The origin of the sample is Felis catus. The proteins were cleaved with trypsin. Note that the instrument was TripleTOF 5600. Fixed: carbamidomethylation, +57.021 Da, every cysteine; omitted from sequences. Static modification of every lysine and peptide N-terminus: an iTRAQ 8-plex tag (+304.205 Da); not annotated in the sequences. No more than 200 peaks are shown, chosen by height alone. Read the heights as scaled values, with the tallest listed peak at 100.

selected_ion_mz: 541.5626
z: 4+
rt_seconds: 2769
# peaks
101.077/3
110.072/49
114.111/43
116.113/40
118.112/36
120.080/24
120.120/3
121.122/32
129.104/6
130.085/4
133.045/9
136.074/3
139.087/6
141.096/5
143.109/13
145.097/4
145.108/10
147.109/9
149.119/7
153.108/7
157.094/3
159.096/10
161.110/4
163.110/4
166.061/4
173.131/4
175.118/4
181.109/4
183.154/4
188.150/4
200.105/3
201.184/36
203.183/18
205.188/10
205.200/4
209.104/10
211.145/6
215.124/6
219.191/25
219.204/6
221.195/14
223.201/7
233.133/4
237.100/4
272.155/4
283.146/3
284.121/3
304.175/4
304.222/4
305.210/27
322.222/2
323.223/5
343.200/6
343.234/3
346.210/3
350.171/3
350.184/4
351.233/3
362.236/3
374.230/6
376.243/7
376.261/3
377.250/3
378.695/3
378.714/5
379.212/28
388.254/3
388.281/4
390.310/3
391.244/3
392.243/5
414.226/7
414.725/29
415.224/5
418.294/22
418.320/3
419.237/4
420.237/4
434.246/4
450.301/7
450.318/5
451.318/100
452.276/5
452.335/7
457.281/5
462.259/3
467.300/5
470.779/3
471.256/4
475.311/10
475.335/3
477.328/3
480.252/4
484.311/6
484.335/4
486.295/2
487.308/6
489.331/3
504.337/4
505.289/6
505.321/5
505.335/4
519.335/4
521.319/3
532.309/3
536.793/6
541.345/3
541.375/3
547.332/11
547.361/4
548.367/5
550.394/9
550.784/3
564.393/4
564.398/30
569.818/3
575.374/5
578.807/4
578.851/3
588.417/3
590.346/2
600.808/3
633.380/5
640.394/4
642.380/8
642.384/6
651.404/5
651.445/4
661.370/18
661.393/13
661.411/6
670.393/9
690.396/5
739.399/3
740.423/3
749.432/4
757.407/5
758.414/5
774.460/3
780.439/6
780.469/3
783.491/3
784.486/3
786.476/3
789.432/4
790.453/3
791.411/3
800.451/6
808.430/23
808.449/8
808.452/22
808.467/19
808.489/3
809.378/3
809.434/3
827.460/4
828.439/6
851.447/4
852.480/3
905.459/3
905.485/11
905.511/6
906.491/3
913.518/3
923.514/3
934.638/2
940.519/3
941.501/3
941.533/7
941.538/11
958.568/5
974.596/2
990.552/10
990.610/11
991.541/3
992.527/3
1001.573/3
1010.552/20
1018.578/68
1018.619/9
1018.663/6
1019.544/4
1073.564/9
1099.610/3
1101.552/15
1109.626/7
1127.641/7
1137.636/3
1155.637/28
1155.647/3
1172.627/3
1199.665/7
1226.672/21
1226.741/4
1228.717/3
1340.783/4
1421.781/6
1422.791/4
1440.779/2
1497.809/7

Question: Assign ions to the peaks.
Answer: 451.32 [y1 +K]; 550.39 [y2 +V]; 651.45 [y3 +T]; 392.24 [b1 +S]; 505.34 [b2 +L]; 642.38 [b3 +H]; 757.41 [b4 +D]; 379.21 [b4^2]; 828.44 [b5 +A]; 414.73 [b5^2]; 941.54 [b6 +L]; 1101.55 [b7 +C]; 600.81 [b8^2 +V]; 487.31 [b2-H2O]; 739.40 [b4-H2O]; 923.51 [b6-H2O]; 462.26 [b6-H2O^2]; 477.33 [a2]; 800.45 [a5]; 1073.56 [a7]; 110.07 [imm. H]; 305.21 [tag ion]; 114.11 [reporter]; 116.11 [reporter]; 118.11 [reporter]; 120.12 [reporter]; 121.12 [reporter]; 415.22 [b5^2 isotope]; 758.41 [b4 isotope]

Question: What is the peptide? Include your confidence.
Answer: SLHDALCVLAQTVK, high

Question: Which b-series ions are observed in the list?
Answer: b1, b2, b3, b4, b5, b6, b7 and b8.